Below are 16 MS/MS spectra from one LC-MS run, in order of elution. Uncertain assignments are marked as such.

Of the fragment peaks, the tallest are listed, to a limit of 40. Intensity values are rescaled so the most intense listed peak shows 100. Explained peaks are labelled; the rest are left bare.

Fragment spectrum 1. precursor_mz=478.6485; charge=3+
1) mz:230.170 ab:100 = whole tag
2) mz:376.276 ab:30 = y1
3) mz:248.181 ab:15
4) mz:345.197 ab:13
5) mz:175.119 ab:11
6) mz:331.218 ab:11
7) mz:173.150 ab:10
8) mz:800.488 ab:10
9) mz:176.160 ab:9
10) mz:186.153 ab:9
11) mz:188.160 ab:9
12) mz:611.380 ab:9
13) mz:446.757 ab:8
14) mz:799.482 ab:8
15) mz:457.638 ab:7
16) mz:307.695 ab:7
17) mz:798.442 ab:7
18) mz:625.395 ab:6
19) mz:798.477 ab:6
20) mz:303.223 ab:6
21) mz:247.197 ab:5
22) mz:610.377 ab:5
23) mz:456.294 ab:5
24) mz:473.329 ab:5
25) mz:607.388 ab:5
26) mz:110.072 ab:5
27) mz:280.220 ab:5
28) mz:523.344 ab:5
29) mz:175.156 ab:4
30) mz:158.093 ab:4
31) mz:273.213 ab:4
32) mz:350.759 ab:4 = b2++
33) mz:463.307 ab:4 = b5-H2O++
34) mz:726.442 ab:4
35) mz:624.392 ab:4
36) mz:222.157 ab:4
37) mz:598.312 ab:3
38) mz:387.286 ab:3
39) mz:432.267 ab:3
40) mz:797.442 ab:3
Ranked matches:
* [TMT6plex]-K[TMT6plex]LTAADK[TMT6plex], very likely, 85%
* [TMT6plex]-LK[TMT6plex]TAEGK[TMT6plex], long shot, 5%
Another sequence also explains some of the peaks.

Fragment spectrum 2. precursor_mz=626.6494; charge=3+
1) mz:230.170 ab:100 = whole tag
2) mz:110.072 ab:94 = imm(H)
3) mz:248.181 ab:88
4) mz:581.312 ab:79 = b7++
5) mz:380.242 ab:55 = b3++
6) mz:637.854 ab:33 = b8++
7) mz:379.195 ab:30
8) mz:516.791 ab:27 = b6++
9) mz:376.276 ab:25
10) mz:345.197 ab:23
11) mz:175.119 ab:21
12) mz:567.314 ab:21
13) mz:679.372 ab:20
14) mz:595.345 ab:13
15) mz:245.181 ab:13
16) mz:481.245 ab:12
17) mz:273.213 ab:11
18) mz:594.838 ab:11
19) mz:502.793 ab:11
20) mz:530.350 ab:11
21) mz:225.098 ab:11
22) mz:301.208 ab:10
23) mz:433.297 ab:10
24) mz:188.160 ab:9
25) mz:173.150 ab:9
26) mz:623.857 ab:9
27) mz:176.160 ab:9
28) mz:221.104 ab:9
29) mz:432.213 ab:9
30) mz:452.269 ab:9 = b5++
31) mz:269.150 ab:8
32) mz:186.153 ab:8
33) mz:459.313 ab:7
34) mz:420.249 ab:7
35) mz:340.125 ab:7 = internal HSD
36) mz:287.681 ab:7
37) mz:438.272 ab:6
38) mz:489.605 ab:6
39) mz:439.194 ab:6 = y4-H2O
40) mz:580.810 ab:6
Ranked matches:
* [TMT6plex]-K[TMT6plex]GDGSEELM[Oxidation]HSDV, very likely, 90%

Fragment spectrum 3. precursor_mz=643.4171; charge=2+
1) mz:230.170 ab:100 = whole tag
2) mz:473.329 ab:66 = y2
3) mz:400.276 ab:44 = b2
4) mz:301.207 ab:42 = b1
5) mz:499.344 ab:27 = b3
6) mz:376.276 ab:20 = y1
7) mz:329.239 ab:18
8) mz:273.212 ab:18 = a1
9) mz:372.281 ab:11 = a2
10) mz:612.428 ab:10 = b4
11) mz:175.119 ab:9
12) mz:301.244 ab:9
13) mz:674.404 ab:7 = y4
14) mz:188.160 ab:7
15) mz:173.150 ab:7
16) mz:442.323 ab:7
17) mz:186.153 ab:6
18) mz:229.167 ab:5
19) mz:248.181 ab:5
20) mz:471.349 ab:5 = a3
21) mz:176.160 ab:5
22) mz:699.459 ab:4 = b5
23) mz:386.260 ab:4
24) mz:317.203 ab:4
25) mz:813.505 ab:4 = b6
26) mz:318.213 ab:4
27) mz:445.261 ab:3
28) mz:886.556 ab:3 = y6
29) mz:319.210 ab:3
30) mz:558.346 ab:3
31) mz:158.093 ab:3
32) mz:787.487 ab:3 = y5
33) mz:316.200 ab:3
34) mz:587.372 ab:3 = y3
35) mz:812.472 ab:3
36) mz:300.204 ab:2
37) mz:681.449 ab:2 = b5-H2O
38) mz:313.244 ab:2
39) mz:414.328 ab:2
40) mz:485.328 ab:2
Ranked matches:
* [TMT6plex]-AVVISNPK[TMT6plex], near certain, 99%
Taxon: Emiliania huxleyi

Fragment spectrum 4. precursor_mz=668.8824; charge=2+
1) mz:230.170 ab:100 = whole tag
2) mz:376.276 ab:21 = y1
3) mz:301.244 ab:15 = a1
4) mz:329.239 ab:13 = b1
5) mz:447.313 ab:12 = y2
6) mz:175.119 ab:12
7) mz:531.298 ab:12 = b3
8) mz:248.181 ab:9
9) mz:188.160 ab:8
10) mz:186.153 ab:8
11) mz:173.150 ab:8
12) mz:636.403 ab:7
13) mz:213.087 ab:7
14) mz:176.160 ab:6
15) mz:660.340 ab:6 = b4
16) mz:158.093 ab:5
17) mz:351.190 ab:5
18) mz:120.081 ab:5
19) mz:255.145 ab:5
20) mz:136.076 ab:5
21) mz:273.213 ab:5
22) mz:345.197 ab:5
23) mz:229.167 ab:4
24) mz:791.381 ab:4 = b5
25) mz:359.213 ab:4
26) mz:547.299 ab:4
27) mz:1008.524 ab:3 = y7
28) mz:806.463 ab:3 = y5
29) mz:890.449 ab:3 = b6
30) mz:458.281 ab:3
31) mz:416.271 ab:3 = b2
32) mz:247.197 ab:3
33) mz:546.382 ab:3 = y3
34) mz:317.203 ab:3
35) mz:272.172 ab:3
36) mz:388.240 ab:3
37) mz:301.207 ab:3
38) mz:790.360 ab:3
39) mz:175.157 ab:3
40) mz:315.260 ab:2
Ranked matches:
* [TMT6plex]-VSDEMVAK[TMT6plex], near certain, 99%

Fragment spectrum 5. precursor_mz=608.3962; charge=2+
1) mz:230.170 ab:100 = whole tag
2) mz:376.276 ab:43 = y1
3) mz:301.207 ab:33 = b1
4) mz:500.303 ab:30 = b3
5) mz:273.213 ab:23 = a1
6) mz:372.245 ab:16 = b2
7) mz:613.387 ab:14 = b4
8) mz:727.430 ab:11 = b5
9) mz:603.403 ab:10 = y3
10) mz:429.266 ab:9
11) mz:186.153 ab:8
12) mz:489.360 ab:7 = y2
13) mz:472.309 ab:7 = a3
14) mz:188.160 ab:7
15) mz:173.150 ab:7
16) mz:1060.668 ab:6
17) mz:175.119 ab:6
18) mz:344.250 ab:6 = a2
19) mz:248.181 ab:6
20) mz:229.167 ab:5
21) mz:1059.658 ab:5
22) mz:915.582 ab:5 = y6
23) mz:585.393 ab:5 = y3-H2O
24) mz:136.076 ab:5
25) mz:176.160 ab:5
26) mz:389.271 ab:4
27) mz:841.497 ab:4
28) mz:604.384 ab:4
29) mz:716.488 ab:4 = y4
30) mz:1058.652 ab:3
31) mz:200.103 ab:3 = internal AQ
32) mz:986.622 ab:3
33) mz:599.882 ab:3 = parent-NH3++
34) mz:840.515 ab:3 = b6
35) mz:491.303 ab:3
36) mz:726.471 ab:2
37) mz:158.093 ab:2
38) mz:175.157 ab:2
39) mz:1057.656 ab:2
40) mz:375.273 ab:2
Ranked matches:
* [TMT6plex]-AAQLNIK[TMT6plex], near certain, 99%
Taxon: Emiliania huxleyi

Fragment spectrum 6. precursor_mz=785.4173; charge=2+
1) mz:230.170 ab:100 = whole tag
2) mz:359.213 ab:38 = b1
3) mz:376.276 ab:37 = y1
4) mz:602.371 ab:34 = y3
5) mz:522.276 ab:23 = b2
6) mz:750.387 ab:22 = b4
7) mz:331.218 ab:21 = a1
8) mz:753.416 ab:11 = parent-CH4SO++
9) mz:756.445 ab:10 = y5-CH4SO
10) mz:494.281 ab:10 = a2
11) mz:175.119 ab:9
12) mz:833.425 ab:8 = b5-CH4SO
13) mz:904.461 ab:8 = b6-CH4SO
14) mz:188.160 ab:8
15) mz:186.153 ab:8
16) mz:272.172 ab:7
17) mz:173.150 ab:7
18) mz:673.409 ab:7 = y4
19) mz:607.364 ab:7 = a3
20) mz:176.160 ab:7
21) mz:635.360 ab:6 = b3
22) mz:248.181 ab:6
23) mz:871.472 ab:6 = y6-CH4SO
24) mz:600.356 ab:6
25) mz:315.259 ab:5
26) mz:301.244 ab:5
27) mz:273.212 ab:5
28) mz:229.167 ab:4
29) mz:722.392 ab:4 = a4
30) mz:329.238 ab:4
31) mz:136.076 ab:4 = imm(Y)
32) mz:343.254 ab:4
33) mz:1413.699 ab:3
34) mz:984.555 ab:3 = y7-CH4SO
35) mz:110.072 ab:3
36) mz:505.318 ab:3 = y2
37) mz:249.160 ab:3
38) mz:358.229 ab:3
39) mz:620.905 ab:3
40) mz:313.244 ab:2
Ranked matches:
* [TMT6plex]-EYIDM[Oxidation]APEK[TMT6plex], near certain, 99%

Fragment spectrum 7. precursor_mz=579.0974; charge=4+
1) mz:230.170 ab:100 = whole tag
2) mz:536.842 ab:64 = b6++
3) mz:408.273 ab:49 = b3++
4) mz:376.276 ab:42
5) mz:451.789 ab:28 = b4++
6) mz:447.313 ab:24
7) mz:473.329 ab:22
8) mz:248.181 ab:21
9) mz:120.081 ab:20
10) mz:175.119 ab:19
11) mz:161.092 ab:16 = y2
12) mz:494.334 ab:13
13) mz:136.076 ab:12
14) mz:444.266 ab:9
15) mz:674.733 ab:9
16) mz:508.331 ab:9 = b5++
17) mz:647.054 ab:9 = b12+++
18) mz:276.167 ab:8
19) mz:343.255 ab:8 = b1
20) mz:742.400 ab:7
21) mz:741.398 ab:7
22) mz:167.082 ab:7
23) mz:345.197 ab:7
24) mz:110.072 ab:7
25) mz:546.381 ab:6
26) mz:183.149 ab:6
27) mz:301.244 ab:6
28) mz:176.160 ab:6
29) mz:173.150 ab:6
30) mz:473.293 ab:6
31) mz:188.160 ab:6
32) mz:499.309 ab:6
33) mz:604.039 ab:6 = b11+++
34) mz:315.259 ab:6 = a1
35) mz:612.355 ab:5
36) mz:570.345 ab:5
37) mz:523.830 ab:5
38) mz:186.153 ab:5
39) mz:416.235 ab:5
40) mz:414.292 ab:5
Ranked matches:
* [TMT6plex]-IK[TMT6plex]DSIGPPADK[TMT6plex]ETIAA, near certain, 99%
Taxon: Emiliania huxleyi

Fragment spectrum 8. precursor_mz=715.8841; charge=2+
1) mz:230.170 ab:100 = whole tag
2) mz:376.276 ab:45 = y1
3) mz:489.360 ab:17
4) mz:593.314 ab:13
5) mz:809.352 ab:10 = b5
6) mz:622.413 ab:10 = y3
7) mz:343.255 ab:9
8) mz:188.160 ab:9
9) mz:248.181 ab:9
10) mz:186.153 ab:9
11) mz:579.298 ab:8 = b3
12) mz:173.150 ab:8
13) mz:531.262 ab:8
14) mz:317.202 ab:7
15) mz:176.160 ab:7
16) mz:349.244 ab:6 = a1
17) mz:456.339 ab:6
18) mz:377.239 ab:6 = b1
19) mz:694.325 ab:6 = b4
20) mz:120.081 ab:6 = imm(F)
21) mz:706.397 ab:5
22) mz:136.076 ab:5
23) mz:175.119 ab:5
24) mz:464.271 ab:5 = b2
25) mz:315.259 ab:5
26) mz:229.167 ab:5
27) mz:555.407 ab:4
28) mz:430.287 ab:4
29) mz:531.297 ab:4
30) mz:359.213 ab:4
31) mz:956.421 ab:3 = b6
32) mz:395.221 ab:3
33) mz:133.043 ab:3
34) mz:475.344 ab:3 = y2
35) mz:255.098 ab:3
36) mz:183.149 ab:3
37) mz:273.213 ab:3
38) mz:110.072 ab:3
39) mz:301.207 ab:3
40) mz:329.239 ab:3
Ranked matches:
* [TMT6plex]-FSDDDFVK[TMT6plex], near certain, 99%

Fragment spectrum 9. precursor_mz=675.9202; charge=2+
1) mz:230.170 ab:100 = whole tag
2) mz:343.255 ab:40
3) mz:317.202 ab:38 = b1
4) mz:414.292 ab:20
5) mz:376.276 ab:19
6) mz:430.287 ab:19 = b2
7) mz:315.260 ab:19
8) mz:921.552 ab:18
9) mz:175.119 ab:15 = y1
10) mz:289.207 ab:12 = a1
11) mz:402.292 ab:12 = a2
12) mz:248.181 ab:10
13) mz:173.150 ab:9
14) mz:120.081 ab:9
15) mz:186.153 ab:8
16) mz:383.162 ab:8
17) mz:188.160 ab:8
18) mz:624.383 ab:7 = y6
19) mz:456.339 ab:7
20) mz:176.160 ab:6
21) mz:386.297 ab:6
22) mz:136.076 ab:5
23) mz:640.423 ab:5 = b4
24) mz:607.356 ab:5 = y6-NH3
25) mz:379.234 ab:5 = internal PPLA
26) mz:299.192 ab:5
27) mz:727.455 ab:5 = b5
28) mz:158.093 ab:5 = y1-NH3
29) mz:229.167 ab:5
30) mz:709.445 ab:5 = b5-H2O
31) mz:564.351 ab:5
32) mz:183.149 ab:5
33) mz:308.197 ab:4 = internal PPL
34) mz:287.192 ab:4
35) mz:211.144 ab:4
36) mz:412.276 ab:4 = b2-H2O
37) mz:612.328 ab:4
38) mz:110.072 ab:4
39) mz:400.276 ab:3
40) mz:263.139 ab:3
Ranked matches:
* [TMT6plex]-SLPLSPPLAAR, near certain, 99%
Taxon: Emiliania huxleyi

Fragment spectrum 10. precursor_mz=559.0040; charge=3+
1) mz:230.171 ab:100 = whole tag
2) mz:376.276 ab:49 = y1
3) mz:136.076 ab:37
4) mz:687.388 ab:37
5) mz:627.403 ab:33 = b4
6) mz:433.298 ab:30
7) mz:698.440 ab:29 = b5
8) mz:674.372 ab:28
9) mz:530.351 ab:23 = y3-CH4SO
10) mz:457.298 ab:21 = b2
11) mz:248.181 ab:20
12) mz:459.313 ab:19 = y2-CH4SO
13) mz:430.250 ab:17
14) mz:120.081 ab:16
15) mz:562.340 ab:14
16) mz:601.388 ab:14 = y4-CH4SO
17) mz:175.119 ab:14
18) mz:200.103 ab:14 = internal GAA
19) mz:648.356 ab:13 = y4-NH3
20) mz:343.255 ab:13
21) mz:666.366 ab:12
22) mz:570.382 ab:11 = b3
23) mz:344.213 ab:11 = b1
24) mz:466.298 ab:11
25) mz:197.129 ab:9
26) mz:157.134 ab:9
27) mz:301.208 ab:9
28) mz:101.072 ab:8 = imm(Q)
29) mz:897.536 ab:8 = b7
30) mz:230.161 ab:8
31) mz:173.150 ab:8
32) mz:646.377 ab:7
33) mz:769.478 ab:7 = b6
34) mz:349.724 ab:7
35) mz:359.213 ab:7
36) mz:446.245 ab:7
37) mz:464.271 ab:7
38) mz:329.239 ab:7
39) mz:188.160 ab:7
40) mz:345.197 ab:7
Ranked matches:
* [TMT6plex]-NLIGAAQLAAM[Oxidation]K[TMT6plex], near certain, 99%

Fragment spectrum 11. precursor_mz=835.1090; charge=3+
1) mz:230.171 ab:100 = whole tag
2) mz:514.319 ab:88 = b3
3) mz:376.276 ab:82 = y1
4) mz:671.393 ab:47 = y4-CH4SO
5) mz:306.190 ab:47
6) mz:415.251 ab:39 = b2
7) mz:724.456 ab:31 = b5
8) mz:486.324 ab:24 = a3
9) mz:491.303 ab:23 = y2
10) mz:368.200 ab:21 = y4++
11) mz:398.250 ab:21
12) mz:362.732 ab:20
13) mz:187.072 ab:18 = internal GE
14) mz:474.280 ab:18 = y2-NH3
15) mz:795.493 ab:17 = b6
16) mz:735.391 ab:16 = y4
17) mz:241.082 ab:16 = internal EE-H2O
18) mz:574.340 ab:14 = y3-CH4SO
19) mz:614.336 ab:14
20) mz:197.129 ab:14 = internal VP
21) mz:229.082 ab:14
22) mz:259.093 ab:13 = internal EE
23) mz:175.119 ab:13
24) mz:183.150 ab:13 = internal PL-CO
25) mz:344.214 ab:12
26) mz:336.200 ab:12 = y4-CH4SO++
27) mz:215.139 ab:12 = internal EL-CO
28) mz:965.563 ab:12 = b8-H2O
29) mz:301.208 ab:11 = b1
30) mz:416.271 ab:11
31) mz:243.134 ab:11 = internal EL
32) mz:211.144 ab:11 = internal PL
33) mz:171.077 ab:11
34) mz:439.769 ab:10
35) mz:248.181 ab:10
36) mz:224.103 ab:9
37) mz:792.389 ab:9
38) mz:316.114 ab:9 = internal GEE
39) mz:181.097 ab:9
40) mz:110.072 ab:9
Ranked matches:
* [TMT6plex]-ANVPLATSVGEELEEPM[Oxidation]DK[TMT6plex], very likely, 90%
Taxon: Emiliania huxleyi

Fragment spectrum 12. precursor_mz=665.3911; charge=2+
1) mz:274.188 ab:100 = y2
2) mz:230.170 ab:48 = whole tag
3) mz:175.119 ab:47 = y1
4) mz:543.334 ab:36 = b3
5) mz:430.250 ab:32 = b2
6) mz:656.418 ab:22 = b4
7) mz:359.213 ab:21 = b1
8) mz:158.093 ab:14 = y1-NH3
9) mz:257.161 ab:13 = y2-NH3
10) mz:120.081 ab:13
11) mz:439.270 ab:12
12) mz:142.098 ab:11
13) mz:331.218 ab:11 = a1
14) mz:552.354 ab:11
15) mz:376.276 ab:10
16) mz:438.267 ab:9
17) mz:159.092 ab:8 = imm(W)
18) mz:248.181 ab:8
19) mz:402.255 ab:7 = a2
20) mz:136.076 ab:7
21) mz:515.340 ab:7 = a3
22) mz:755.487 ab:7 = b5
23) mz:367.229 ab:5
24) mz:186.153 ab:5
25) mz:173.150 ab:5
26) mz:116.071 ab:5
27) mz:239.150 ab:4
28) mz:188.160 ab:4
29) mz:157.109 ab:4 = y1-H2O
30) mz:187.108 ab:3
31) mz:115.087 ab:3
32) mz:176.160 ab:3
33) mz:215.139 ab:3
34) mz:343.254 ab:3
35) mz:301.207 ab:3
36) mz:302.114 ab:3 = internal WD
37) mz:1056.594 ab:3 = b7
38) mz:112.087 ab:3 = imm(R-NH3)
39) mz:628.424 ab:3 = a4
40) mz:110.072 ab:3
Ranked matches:
* [TMT6plex]-EALIVWDVR, near certain, 99%
Taxon: Emiliania huxleyi

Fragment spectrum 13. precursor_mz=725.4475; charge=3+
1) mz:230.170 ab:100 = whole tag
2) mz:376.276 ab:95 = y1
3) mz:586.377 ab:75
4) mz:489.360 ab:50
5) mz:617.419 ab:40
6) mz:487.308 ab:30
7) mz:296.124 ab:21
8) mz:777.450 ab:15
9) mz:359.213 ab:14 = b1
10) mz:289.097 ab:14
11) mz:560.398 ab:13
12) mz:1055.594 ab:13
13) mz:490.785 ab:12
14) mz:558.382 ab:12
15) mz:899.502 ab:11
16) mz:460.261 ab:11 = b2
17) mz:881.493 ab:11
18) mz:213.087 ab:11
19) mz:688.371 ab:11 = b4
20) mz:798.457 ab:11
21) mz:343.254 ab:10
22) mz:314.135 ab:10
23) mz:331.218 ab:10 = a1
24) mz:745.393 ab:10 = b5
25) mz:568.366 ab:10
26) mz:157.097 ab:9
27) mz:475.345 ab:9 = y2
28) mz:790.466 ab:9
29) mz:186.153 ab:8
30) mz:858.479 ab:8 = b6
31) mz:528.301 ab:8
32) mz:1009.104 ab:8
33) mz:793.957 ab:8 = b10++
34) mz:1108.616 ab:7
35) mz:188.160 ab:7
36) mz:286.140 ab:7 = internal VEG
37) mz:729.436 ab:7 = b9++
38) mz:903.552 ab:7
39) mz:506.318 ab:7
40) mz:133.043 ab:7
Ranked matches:
* [TMT6plex]-ETVEGIIK[TMT6plex]EELVK[TMT6plex], near certain, 99%

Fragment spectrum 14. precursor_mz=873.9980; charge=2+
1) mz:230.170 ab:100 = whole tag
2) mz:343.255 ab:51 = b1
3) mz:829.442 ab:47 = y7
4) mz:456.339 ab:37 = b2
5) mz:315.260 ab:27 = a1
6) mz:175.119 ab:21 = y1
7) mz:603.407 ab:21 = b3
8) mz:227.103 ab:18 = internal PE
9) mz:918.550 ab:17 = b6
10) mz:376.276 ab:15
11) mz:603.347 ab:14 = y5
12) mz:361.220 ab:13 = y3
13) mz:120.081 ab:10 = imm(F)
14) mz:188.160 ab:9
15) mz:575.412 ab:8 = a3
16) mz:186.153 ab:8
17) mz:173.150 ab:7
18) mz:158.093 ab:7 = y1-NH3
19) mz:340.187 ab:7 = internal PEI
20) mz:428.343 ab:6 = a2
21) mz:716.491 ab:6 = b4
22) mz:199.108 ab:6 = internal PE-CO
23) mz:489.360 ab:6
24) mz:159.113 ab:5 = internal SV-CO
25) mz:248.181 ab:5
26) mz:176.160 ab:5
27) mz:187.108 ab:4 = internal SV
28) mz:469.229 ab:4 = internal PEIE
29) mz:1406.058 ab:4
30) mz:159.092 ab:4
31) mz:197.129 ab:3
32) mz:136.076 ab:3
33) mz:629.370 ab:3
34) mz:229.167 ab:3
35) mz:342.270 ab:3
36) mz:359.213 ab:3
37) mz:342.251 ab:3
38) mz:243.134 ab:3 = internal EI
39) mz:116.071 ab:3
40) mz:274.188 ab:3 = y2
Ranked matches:
* [TMT6plex]-LLFLSDPEIESVR, near certain, 99%
Taxon: Emiliania huxleyi

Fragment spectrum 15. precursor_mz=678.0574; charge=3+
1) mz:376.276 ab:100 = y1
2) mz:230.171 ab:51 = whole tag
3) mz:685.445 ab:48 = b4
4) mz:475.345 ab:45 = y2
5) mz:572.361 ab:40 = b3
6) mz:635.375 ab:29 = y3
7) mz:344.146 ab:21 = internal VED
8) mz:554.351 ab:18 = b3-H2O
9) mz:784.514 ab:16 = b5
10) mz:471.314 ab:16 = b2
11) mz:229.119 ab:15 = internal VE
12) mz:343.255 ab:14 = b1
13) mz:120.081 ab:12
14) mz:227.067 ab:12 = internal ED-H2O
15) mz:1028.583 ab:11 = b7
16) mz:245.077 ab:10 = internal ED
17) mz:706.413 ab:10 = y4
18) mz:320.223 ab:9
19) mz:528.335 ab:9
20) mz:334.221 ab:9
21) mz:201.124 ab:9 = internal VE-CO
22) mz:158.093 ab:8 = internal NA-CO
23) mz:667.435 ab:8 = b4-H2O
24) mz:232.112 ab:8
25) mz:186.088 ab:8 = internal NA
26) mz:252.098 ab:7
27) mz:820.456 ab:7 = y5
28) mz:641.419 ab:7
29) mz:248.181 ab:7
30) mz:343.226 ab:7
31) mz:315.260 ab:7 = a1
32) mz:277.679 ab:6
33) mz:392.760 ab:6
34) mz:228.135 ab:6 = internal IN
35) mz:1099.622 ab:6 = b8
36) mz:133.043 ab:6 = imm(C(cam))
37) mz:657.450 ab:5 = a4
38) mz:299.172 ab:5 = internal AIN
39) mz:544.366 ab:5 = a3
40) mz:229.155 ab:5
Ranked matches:
* [TMT6plex]-IQTIVEDAINAC[Carbamidomethyl]VK[TMT6plex], near certain, 99%

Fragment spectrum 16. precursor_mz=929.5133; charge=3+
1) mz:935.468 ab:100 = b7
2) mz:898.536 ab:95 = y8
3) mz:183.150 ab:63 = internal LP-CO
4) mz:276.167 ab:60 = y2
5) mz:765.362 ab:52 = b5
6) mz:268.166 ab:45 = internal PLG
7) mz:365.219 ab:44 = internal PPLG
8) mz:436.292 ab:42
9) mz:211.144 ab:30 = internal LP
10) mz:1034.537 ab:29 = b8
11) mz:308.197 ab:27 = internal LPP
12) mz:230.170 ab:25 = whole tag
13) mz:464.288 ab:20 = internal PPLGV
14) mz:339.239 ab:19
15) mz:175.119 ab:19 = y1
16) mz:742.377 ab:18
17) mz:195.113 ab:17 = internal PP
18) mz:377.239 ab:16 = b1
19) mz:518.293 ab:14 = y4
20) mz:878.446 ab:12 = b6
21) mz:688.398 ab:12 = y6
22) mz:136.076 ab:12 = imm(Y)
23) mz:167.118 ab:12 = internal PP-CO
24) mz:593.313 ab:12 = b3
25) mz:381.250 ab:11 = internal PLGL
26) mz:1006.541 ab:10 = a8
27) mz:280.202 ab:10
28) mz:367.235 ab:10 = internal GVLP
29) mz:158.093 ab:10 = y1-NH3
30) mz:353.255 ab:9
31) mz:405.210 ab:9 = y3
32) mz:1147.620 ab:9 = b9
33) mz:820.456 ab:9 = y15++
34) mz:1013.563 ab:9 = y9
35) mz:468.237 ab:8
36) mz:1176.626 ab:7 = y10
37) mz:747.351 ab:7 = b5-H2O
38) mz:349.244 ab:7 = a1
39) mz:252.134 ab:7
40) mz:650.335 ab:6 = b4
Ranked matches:
* [TMT6plex]-FSEGDIGVLPPLGVYDPLGLIETR, likely, 65%
* [TMT6plex]-FSEGDLGVLPPLGVYDPLGLIETR, long shot, 30%
I/L variants: identical fragment masses.

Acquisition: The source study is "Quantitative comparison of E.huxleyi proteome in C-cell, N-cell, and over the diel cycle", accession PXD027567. Species: Emiliania huxleyi. Cells sonicated in SDS buffer, FASP/on-filter tryptic digest, TMT labelling, C18 desalting; nanoLC (EASY-nLC 1000, C18, 4 h gradient) on Q Exactive HF. The protein sample was treated with trypsin for digestion. MS2 spectra: HCD, acquired on Q Exactive HF.